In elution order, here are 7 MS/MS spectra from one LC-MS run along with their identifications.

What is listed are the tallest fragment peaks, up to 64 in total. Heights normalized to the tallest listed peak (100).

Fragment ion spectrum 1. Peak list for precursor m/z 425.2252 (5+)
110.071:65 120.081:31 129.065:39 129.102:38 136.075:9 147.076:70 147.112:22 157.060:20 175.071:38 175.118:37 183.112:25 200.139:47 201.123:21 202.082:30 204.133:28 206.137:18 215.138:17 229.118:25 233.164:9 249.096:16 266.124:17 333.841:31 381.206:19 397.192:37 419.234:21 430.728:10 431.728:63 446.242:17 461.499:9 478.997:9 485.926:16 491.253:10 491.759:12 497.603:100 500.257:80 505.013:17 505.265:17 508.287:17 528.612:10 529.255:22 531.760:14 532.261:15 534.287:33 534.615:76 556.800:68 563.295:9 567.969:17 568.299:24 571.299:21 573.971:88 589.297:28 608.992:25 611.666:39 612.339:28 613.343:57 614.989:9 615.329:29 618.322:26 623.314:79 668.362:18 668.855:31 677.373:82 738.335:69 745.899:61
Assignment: SSNLTQHQLLHTGERPFR at M+1
Assignment confidence: good
Mods: none
Matched intensity: 53%
Bond coverage: 12 of 17
Neutral mass: 2121.090 Da (M+1 peak)
Labelled peaks:
110.071 → imm. H
120.081 → imm. F
147.076 → a2
157.060 → b2-H2O
175.071 → b2
175.118 → y1
202.082 → int. SN
215.138 → int. LT
266.124 → int. QH
333.841 → y8+++
381.206 → y6++
419.234 → y3
431.728 → y7++
491.253 → y8-H2O++
491.759 → y8-H2O++ M+1
497.603 → y12+++
500.257 → y8++
556.800 → y9++
573.971 → y14+++
611.666 → y15+++
613.343 → y10++
668.362 → y11-H2O++
668.855 → y11-NH3++
677.373 → y11++
745.899 → y12++

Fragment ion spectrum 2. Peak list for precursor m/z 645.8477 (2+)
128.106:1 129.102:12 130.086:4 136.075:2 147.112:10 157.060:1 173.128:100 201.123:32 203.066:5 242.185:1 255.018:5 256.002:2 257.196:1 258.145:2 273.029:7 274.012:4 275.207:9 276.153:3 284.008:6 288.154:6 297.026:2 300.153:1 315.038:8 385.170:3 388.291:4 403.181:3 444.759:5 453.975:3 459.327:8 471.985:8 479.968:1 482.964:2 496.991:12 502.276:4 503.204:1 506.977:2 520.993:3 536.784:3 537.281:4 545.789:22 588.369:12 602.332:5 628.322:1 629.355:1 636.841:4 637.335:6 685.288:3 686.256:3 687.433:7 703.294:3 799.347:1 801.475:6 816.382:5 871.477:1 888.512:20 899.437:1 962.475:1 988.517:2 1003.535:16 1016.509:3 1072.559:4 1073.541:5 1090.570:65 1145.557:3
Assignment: SLSDSNVEALKK
Assignment confidence: firm
Mods: none
Matched intensity: 79%
Bond coverage: 11 of 11
Protein: Acetyl-coenzyme A thioesterase (ACOT12, Q8WYK0)
Location: 350-361
Neutral mass: 1289.681 Da
Labelled peaks:
129.102 → y1-H2O
130.086 → y1-NH3
147.112 → y1
173.128 → a2
201.123 → b2
203.066 → int. SD
242.185 → int. LK
257.196 → y2-H2O
275.207 → y2
288.154 → b3
300.153 → int. VEA
385.170 → b4-H2O
388.291 → y3
403.181 → b4
444.759 → y8++
459.327 → y4
502.276 → y9++
536.784 → y10-H2O++
537.281 → y10-H2O++ M+1
545.789 → y10++
588.369 → y5
602.332 → y11++
636.841 → precursor-H2O++
637.335 → precursor-NH3++
687.433 → y6
801.475 → y7
871.477 → y8-NH3
888.512 → y8
1003.535 → y9
1072.559 → y10-H2O
1073.541 → y10-NH3
1090.570 → y10

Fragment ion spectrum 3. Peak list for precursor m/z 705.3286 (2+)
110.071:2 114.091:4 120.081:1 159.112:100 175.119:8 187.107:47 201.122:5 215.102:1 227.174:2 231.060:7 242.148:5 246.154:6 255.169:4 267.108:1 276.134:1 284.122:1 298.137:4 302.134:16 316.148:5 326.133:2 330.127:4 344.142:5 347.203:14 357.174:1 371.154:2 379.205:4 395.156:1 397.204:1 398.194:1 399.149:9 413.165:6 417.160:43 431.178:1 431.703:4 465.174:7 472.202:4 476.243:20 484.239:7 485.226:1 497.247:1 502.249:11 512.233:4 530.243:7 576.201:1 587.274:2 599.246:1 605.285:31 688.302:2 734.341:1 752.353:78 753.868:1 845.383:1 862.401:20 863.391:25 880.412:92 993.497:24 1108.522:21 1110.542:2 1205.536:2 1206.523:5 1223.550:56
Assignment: SVDDIQFEETAR
Assignment confidence: firm
Mods: none
Matched intensity: 91%
Bond coverage: 10 of 11
Protein: Acetyl-coenzyme A thioesterase (ACOT12, Q8WYK0)
Location: 55-66
Neutral mass: 1408.643 Da
Labelled peaks:
120.081 → imm. F
159.112 → a2
175.119 → y1
187.107 → b2
215.102 → int. VD
231.060 → int. DD
242.148 → int. IQ
246.154 → y2
276.134 → int. QF
284.122 → b3-H2O
302.134 → b3
330.127 → int. VDD
344.142 → int. DDI
347.203 → y3
357.174 → int. DIQ
399.149 → b4-H2O
417.160 → b4
431.178 → int. EETA
431.703 → y7-H2O++
472.202 → int. DDIQ
476.243 → y4
497.247 → y8++
502.249 → a5
512.233 → b5-H2O
530.243 → b5
587.274 → y5-H2O
605.285 → y5
734.341 → y6-H2O
752.353 → y6
862.401 → y7-H2O
863.391 → y7-NH3
880.412 → y7
993.497 → y8
1108.522 → y9
1205.536 → y10-H2O
1206.523 → y10-NH3
1223.550 → y10

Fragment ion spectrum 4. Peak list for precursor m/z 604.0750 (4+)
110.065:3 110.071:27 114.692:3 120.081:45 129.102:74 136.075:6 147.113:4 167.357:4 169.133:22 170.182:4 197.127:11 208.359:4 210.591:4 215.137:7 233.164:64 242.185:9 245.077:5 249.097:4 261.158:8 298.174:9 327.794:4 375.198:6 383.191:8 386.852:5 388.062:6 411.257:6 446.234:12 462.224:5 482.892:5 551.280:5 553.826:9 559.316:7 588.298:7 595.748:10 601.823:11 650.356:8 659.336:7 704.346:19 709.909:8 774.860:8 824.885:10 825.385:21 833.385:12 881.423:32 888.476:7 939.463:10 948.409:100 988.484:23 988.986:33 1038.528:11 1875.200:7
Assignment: LKPVTLLTEQDHVEHNLAAER
Assignment confidence: firm
Mods: none
Matched intensity: 30%
Bond coverage: 10 of 20
Protein: Acetyl-coenzyme A thioesterase (ACOT12, Q8WYK0)
Location: 123-143
Neutral mass: 2412.271 Da
Labelled peaks:
110.071 → imm. H
242.185 → b2
298.174 → int. PVT
375.198 → y3
411.257 → int. PVTL
446.234 → y4
553.826 → b10-NH3++
559.316 → y5
588.298 → y10++
659.336 → y17+++
824.885 → y14++
881.423 → y15++
939.463 → y8
988.484 → y17++
988.986 → y17++ M+1
1038.528 → y9

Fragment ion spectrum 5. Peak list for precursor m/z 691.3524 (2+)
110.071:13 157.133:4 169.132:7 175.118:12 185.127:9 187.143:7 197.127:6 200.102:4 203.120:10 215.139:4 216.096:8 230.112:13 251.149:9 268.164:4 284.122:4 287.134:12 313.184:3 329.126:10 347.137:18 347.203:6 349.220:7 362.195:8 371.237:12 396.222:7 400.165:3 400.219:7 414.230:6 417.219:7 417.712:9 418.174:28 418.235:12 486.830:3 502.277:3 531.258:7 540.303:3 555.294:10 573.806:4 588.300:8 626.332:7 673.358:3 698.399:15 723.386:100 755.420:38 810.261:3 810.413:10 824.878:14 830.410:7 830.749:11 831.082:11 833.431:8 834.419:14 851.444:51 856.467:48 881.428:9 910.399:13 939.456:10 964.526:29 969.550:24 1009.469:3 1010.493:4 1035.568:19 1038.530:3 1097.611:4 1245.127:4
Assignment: MSQAIQPAHATAR
Assignment confidence: firm
Mods: none
Matched intensity: 55%
Bond coverage: 9 of 12
Protein: Acetyl-coenzyme A thioesterase (ACOT12, Q8WYK0)
Location: 11-23
Neutral mass: 1380.690 Da
Labelled peaks:
110.071 → imm. H
157.133 → int. AI-CO
175.118 → y1
185.127 → int. AI
200.102 → int. QA
216.096 → int. SQ
287.134 → int. SQA
313.184 → int. QAI
329.126 → b3-H2O
347.137 → b3
347.203 → y3
362.195 → y7++
400.165 → b4-H2O
400.219 → int. SQAI
417.219 → y8-H2O++
417.712 → y8-NH3++
418.174 → b4
418.235 → y4
531.258 → b5
555.294 → y5
573.806 → y11-NH3++
626.332 → y6
723.386 → y7
833.431 → y8-H2O
834.419 → y8-NH3
851.444 → y8
964.526 → y9
1035.568 → y10

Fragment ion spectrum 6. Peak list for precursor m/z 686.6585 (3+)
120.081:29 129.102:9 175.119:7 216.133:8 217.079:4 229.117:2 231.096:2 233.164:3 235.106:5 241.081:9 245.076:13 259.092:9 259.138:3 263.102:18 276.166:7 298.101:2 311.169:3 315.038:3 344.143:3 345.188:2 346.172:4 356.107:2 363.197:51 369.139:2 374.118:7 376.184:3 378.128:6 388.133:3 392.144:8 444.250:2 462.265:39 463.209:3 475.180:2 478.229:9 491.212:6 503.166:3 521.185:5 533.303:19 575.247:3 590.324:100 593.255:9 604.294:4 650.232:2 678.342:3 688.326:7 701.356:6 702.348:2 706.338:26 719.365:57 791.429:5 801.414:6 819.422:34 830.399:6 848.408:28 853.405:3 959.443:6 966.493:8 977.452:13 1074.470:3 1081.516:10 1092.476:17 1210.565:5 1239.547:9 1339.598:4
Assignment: SKFDDLIFDEEEGAVSTR
Assignment confidence: firm
Mods: none
Matched intensity: 94%
Bond coverage: 15 of 17
Protein: Acetyl-coenzyme A thioesterase (ACOT12, Q8WYK0)
Location: 162-179
Neutral mass: 2056.954 Da
Labelled peaks:
120.081 → imm. F
175.119 → y1
216.133 → b2
217.079 → int. DE-CO
229.117 → int. DL
231.096 → int. EE-CO
235.106 → int. FD-CO
241.081 → int. EE-H2O
245.076 → int. DE
259.092 → int. EE
259.138 → y2-NH3
263.102 → int. FD
276.166 → y2
344.143 → int. DDL
345.188 → b3-H2O
346.172 → b3-NH3
356.107 → int. DEE-H2O
363.197 → b3
374.118 → int. DEE
376.184 → int. IFD
378.128 → int. FDD
388.133 → int. EEE
392.144 → int. FDE
462.265 → y4
478.229 → b4
491.212 → int. FDDL
521.185 → int. FDEE
533.303 → y5
575.247 → b5-H2O
590.324 → y6
593.255 → b5
678.342 → a6
688.326 → b6-H2O
701.356 → y7-H2O
706.338 → b6
719.365 → y7
791.429 → a7
801.414 → b7-H2O
819.422 → b7
830.399 → y8-H2O
848.408 → y8
959.443 → y9-H2O
966.493 → b8
977.452 → y9
1074.470 → y10-H2O
1081.516 → b9
1092.476 → y10
1210.565 → b10
1239.547 → y11
1339.598 → b11

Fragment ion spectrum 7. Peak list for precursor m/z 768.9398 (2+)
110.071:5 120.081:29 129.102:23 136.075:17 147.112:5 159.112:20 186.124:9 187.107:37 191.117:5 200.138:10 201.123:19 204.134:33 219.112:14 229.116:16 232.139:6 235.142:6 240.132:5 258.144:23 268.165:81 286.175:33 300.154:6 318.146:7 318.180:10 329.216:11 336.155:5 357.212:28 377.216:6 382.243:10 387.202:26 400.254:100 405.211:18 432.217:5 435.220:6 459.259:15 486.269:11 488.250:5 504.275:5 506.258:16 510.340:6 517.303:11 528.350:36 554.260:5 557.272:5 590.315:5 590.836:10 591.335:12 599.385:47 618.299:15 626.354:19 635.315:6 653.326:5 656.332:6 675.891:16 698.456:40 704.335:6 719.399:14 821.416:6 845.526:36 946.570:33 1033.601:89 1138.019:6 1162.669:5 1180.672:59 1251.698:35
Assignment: VSVAFSTFVAKPVGK
Assignment confidence: firm
Mods: none
Matched intensity: 83%
Bond coverage: 13 of 14
Protein: Acetyl-coenzyme A thioesterase (ACOT12, Q8WYK0)
Location: 104-118
Neutral mass: 1535.865 Da
Labelled peaks:
120.081 → imm. F
129.102 → y1-H2O
147.112 → y1
159.112 → a2
186.124 → y2-H2O
187.107 → b2
191.117 → int. AF-CO
200.138 → int. AK
204.134 → y2
219.112 → int. AF
240.132 → int. SVA-H2O
258.144 → int. SVA
268.165 → b3-H2O
286.175 → b3
318.146 → int. FST-H2O
318.180 → int. VAF
329.216 → a4
336.155 → int. FST
357.212 → b4
382.243 → y4-H2O
400.254 → y4
405.211 → int. SVAF
435.220 → int. STFV
486.269 → b5-H2O
504.275 → b5
517.303 → y10++
528.350 → y5
590.836 → y11++
591.335 → y11++ M+1
599.385 → y6
626.354 → y12++
675.891 → y13++
698.456 → y7
719.399 → y14++
821.416 → b8-H2O
845.526 → y8
946.570 → y9
1033.601 → y10
1162.669 → y11-H2O
1180.672 → y11
1251.698 → y12

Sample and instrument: organism=Homo sapiens. MS/MS fragmentation: HCD.